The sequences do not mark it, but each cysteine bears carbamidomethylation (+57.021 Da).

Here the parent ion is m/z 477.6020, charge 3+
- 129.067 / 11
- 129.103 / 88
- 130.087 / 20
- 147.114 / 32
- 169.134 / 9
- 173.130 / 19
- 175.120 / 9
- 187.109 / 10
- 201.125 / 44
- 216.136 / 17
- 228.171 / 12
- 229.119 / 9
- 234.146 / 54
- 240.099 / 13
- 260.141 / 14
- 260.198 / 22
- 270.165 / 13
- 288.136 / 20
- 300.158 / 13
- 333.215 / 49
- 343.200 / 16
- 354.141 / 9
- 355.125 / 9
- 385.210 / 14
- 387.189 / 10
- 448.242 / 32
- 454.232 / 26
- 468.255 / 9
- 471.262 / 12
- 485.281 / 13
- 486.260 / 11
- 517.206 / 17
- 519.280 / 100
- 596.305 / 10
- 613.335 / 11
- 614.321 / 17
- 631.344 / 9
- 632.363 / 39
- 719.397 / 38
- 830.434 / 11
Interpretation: VKDIQQSLADVSK (prob. 0.99)
Calculated mass: 1429.7777 Da; Precursor error: +4.5 ppm; Share of listed intensity explained: 70%; Bonds covered: 9 of 12; Protein: Exocyst complex component 3 (EXOC3, O60645); Observed mass: 1429.784 Da; Order not shown by the fragments: V1-K2, I4-Q6
Interpreted peaks:
- 129.067 / 11 = n/a
- 129.103 / 88 = y1-H2O
- 130.087 / 20 = y1-NH3
- 147.114 / 32 = y1
- 169.134 / 9 = n/a
- 173.130 / 19 = int SL-CO
- 175.120 / 9 = n/a
- 187.109 / 10 = int VS
- 201.125 / 44 = int SL
- 216.136 / 17 = y2-H2O
- 228.171 / 12 = b2
- 229.119 / 9 = int DI
- 234.146 / 54 = y2
- 240.099 / 13 = n/a
- 260.141 / 14 = y5 2+
- 260.198 / 22 = n/a
- 270.165 / 13 = n/a
- 288.136 / 20 = n/a
- 300.158 / 13 = int LAD
- 333.215 / 49 = y3
- 343.200 / 16 = b3
- 354.141 / 9 = n/a
- 355.125 / 9 = n/a
- 385.210 / 14 = n/a
- 387.189 / 10 = int SLAD
- 448.242 / 32 = y4
- 454.232 / 26 = n/a
- 468.255 / 9 = n/a
- 471.262 / 12 = n/a
- 485.281 / 13 = n/a
- 486.260 / 11 = n/a
- 517.206 / 17 = n/a
- 519.280 / 100 = y5
- 596.305 / 10 = n/a
- 613.335 / 11 = n/a
- 614.321 / 17 = n/a
- 631.344 / 9 = n/a
- 632.363 / 39 = y6
- 719.397 / 38 = y7
- 830.434 / 11 = y8-NH3

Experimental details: This sample is of Homo sapiens origin. MS2 fragmentation method: HCD.